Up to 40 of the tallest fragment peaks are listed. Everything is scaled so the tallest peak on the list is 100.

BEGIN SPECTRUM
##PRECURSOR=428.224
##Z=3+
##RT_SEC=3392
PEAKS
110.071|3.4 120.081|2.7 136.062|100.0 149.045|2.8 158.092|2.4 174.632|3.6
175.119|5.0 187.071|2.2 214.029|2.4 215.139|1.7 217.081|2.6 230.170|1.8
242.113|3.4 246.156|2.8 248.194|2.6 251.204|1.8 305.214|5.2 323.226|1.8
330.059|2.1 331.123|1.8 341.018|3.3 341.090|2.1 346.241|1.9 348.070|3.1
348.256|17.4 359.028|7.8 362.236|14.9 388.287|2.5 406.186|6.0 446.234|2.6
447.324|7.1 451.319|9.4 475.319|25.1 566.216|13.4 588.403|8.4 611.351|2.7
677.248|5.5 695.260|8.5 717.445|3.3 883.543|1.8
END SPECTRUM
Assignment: [+304.2071]-GLLEC[+57.0215]C[+57.0215]AR (0.99)
Mods: a TMTpro tag on the N-terminus, carbamidomethylation on C5 and carbamidomethylation on C6 | Molecular formula: C46[13C]7H92N14[15N]2O16S2 | Explained intensity: 36% | Precursor neutral mass: 1281.650 Da | Residues the ladder does not order: none
Marked peaks:
- y1-NH3, 158.092
- y1, 175.119
- y2, 246.156
- tag ion, 305.214
- b1, 362.236
- y3, 406.186
- a2, 447.324
- b2, 475.319
- y4, 566.216
- b3, 588.403
- y5-H2O, 677.248
- y5, 695.260
- b4, 717.445

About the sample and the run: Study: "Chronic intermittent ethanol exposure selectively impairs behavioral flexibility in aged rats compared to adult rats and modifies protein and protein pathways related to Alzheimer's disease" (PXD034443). The sample was prepared from Rattus norvegicus. Experimental condition: material: hippocampus; time: aged (70 weeks old at start); extract: phosphopeptide enrichment; tmt mix: ethanol gavage and water gavage rats; fraction: 4. Cleavage enzyme: trypsin. For these measurements the instrument was Q Exactive HF.